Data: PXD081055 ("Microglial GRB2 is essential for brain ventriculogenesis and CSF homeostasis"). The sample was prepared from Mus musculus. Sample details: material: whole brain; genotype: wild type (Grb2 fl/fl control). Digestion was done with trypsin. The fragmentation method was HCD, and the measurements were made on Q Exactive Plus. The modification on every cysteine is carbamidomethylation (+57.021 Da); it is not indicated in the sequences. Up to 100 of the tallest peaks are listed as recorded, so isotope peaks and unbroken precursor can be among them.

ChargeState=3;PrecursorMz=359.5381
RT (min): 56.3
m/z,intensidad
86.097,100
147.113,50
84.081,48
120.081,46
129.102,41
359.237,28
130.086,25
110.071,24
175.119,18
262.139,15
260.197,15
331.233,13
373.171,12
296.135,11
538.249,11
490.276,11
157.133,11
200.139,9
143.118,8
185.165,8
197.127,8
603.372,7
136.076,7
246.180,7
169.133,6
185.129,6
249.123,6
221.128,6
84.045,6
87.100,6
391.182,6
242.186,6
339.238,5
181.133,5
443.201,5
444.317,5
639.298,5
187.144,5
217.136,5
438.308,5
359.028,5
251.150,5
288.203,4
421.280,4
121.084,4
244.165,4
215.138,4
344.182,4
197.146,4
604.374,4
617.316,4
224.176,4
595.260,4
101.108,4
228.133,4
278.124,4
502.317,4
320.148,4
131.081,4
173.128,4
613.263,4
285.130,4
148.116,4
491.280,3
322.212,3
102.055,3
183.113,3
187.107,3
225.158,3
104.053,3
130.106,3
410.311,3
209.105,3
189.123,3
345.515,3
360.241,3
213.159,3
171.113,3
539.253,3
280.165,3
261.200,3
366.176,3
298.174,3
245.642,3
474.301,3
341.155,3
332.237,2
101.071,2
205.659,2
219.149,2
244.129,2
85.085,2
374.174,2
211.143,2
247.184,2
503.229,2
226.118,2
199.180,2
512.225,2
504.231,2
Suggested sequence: KLPVTFEDK (99%)
Modified residues: none
Matched intensity: 57%
Bond coverage: 7 of 8
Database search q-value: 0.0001
Observed mass: 1075.592 Da
Fragment matches: y1 at 147.113 | y2 at 262.139 | y3 at 391.182 | y4 at 538.249 | y5 at 639.298 | b2 at 242.186 | b3 at 339.238 | b4 at 438.308 | y1-18 at 129.102 | y1-17 at 130.086 | y2-18 at 244.129 | y3-18 at 373.171 | b2-18 at 224.176 | b2-17 at 225.158 | b3-17 at 322.212 | b4-17 at 421.280 | b4-17(2+) at 211.143 | a1 at 101.108 | a4 at 410.311 | internal-PV-28 at 169.133 | internal-PV at 197.127 | internal-TF-28 at 221.128 | internal-TF at 249.123 | internal-PVT-18 at 280.165 | internal-PVT at 298.174 | Imm-E-18 at 84.045 | Imm-K-17 at 84.081 | Imm-L/I at 86.097 | Imm-E at 102.055 | Imm-F at 120.081 | Imm-K-17 isotope at 85.085 | Imm-L/I isotope at 87.100 | Imm-F isotope at 121.084 | y1-18 isotope at 130.106 | y1 isotope at 148.116 | y3-18 isotope at 374.174 | y4 isotope at 539.253
Further peaks fit a co-eluting peptide: SAHFSTLAIK [z=3] - y2 at 260.197 | b3 at 296.135 | y3 at 331.233 | b4 at 443.201 | y4 at 444.317